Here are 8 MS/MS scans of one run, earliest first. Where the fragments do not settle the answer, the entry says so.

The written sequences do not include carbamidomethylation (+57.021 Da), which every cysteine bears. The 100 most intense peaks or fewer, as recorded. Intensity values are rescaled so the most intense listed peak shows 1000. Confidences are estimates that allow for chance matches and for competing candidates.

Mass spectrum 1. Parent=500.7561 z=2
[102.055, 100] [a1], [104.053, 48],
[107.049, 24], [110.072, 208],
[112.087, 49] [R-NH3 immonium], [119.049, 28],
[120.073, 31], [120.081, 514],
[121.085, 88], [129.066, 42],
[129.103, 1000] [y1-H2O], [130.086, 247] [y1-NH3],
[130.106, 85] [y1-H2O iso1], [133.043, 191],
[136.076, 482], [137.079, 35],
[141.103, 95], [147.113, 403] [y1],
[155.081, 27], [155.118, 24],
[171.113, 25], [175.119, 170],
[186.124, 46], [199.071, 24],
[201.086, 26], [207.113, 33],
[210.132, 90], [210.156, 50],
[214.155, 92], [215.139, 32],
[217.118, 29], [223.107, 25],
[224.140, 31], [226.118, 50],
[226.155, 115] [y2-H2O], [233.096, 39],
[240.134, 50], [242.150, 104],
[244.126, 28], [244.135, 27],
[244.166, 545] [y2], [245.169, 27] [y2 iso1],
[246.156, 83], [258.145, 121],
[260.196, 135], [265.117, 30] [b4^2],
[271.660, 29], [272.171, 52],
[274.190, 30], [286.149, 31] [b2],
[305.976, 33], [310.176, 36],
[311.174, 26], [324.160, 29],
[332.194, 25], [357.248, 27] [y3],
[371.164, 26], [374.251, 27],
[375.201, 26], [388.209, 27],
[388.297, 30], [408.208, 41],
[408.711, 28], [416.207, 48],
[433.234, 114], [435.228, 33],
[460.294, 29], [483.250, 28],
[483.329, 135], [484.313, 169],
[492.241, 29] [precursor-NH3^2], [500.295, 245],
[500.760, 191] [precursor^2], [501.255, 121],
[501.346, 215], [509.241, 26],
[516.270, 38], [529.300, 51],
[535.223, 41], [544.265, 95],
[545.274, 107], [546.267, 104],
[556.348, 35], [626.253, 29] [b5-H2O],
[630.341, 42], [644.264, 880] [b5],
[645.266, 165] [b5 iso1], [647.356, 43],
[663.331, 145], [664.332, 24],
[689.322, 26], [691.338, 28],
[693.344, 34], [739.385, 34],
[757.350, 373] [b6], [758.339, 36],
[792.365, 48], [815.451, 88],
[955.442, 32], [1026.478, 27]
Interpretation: ERNEDIPK (60%)
Further peaks fit a co-eluting peptide: RVCQFCADKNAK/3 at m/z 499.57, with y3 332.194, b3 416.207, b4 544.265, b5 691.338

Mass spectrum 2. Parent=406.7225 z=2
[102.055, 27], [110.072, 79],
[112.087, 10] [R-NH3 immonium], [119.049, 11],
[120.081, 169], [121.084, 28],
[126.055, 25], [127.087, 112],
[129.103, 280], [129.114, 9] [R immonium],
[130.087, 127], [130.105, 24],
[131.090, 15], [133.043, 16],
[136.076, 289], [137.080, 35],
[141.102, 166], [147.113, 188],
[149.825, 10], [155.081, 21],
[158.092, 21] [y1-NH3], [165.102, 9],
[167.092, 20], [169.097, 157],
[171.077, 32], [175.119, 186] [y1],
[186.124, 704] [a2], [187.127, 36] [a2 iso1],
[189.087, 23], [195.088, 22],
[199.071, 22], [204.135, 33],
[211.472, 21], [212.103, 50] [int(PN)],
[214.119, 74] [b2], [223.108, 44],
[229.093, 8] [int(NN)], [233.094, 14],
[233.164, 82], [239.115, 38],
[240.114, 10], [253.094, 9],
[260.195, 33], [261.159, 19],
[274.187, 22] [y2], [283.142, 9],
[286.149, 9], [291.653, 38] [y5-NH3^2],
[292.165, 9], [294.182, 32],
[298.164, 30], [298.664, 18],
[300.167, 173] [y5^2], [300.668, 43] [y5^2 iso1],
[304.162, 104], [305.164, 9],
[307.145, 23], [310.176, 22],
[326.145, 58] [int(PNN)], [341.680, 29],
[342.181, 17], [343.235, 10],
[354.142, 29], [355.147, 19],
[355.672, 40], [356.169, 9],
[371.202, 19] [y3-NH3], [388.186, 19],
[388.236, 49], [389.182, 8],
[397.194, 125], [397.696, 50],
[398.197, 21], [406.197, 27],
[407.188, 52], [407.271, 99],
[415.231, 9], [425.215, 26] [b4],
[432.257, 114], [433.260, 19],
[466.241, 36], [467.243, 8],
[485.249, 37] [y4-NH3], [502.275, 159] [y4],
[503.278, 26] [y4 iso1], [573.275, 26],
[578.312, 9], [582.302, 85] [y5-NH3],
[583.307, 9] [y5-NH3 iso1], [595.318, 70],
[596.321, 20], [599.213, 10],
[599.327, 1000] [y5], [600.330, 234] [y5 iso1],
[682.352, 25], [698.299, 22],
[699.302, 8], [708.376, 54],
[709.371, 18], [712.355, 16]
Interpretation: NVPNNVR (75%)

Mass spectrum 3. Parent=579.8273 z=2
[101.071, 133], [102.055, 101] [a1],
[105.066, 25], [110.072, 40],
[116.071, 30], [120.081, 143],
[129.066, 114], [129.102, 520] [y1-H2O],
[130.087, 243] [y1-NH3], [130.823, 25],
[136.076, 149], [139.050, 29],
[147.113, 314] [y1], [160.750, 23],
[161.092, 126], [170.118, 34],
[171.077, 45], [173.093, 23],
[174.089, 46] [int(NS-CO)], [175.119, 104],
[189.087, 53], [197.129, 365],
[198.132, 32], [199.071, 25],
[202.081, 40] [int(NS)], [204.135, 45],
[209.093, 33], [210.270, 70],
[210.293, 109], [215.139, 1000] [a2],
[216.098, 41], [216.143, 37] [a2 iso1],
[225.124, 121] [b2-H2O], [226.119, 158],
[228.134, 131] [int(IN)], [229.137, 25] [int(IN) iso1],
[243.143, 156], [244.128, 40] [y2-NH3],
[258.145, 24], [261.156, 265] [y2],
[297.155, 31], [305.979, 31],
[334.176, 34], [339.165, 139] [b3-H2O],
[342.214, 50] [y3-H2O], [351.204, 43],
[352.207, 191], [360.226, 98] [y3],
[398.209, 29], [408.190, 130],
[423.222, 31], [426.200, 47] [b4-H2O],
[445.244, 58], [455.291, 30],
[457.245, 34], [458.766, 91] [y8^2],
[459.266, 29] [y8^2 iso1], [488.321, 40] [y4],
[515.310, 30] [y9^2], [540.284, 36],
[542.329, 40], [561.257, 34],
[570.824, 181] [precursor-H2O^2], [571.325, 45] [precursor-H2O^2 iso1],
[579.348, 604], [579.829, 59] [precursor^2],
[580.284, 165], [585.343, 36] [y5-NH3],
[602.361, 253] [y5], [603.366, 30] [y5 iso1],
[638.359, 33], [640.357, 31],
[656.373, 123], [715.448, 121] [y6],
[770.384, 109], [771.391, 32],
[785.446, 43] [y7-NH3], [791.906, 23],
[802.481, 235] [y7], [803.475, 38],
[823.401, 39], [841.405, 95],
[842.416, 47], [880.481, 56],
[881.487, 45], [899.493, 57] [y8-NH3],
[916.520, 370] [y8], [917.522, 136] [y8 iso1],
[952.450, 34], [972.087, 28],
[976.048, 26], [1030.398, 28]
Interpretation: EINSINKVNK (99%)
Mass error: -0.3 ppm
Intensity explained: 53%
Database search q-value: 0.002
Residues whose order the peaks leave open: none

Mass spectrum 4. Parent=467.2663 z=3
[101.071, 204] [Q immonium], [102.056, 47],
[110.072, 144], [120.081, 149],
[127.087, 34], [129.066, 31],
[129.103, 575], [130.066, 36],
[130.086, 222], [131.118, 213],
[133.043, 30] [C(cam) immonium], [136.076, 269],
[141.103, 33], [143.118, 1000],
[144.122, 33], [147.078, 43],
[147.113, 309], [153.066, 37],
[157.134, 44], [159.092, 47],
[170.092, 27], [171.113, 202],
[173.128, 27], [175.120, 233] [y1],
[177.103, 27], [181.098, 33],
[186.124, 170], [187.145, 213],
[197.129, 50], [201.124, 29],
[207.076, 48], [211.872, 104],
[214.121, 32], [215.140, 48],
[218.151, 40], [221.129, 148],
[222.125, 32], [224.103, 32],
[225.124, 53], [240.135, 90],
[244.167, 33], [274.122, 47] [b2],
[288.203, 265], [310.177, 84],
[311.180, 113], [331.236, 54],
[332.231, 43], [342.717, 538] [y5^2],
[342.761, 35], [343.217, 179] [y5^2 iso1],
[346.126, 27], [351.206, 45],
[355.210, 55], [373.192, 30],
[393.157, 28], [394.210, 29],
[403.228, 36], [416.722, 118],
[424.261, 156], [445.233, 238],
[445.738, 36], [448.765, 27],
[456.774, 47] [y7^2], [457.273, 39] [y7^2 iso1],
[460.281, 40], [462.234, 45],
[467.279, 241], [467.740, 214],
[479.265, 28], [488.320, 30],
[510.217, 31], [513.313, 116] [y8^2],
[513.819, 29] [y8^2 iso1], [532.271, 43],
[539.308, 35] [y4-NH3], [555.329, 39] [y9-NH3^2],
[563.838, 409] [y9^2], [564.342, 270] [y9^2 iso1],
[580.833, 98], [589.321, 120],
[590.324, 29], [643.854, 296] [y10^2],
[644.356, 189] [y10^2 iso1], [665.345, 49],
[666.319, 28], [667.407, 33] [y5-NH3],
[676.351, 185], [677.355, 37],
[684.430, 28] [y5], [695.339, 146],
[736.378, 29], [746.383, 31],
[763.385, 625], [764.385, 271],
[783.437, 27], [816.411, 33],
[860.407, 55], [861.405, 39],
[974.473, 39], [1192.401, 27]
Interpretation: LCTLLDKPQRR (90%)
Mass error: +0.4 ppm
Intensity explained: 24%
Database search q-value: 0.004
Residues whose order the peaks leave open: L5-D6, K7-R10
Further peaks fit a co-eluting peptide: GLSSEELAK/2 at m/z 467.25, with y1 147.113, b2 171.113, y2 218.151, y3 331.236, y4 460.281, y5 589.321, y6 676.351, y7 763.385

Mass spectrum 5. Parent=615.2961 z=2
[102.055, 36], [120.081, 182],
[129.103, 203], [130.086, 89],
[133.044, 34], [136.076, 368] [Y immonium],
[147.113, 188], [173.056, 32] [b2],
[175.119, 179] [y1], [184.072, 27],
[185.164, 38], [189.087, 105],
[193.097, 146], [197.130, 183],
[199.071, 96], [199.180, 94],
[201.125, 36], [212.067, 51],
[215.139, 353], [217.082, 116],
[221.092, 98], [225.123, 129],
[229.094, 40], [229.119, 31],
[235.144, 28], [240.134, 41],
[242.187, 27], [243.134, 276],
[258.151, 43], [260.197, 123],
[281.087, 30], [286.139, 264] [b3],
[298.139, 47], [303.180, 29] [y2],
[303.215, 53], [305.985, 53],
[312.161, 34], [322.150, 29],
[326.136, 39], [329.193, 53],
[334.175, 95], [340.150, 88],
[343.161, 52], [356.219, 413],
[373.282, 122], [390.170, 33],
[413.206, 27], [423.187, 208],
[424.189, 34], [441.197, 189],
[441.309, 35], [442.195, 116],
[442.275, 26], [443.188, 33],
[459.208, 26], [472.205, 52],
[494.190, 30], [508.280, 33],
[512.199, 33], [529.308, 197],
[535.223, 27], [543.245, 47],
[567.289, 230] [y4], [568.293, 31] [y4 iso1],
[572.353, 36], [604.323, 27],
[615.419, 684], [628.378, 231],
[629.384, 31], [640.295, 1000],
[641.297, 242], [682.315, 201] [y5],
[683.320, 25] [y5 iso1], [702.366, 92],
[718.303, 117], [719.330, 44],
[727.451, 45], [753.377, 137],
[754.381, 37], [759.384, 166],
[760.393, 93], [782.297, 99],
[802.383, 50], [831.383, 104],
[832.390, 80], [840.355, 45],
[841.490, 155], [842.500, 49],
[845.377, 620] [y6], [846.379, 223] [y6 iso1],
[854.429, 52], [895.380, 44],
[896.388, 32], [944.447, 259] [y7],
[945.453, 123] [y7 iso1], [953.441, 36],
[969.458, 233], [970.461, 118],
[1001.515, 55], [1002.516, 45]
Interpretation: GDIVYDTYQR (90%)
Mass error: +4.3 ppm
Intensity explained: 22%
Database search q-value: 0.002
Residues whose order the peaks leave open: G1-D2, T7-Y8
Further peaks fit a co-eluting peptide: NNCNVVSLGPR/2 at m/z 615.30, with b2 229.094, y3 329.193, y4 442.275, y5 529.308, y6 628.378, y7 727.451, y8 841.490, y9 1001.515

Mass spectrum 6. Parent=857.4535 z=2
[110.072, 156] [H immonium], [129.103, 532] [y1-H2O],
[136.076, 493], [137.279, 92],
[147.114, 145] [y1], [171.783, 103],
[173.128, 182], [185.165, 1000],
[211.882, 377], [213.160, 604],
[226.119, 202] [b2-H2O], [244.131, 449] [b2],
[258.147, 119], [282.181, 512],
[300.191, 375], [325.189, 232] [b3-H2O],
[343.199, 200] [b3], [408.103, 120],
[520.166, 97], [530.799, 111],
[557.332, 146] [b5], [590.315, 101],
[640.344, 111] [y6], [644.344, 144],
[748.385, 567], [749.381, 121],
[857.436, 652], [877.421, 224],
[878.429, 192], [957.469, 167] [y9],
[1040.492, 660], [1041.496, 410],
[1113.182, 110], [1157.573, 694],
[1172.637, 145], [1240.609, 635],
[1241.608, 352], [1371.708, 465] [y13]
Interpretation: DKVTISIDTTGDALHK (90%)
Mass error: -1.2 ppm
Intensity explained: 23%
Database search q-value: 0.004
Residues whose order the peaks leave open: D1-K2, T4-I5, S6-I7, D8-T10, G11-H15

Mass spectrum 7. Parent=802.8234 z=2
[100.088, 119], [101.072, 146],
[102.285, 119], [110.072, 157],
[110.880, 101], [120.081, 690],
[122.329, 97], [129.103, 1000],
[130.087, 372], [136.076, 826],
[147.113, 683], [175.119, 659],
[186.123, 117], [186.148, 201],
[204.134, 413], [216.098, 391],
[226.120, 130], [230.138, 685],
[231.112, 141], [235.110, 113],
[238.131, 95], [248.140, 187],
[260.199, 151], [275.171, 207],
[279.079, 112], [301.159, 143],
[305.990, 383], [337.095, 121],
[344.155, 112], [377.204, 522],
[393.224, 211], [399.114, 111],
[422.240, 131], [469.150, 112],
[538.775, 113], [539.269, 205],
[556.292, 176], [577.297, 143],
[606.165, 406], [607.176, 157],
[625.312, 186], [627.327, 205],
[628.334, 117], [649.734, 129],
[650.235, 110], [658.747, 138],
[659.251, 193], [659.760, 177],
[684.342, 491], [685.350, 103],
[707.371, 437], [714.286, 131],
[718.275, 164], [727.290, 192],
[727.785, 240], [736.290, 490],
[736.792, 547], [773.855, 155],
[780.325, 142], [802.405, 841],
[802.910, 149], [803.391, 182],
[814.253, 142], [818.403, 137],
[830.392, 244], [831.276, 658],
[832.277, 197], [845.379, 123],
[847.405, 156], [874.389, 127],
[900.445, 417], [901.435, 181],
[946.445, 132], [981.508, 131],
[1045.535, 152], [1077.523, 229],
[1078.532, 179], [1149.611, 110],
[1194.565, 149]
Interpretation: no peptide assigned

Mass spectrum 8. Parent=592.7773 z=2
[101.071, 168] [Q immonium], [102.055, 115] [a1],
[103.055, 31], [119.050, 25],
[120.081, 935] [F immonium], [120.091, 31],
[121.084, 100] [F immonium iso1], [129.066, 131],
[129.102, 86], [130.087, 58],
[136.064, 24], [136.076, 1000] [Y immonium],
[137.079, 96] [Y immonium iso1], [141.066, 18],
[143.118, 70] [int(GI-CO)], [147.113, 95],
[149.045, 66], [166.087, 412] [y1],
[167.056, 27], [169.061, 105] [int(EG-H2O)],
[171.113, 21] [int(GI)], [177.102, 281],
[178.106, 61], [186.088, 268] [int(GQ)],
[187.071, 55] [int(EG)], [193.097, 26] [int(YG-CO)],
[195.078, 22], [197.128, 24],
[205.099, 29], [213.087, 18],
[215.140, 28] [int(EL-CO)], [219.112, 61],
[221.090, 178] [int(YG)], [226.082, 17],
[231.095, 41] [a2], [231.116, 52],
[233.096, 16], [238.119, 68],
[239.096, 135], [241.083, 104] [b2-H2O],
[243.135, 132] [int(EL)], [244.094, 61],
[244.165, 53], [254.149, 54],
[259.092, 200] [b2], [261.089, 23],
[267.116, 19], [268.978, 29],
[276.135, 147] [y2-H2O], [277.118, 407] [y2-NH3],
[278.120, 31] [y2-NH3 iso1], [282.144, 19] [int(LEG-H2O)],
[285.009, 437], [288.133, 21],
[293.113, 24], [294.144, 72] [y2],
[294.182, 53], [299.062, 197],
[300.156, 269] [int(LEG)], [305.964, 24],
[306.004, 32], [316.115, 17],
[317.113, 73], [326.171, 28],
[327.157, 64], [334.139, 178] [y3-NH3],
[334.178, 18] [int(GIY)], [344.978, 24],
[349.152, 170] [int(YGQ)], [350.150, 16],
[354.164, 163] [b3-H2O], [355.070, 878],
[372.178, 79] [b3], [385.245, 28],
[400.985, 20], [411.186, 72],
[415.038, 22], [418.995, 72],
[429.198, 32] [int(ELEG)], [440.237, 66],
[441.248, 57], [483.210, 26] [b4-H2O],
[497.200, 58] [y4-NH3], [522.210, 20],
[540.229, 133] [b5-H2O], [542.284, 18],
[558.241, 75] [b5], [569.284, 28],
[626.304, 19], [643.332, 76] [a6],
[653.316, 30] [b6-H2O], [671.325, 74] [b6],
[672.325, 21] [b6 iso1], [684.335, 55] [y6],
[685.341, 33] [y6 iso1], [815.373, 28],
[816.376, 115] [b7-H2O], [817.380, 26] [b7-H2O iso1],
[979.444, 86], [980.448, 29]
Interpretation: EELEGIYGQF (95%)
Mass error: +0.3 ppm
Intensity explained: 61%
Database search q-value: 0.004
Residues whose order the peaks leave open: Y7-G8

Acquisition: The sample comes from Clostridioides difficile 630. Sample conditions: strain: 630; material: spores; extract: total spore proteins, urea 8 M. Digestion of the proteins employed trypsin. The peptide ions were fragmented by HCD; the mass spectrometer was Q Exactive HF.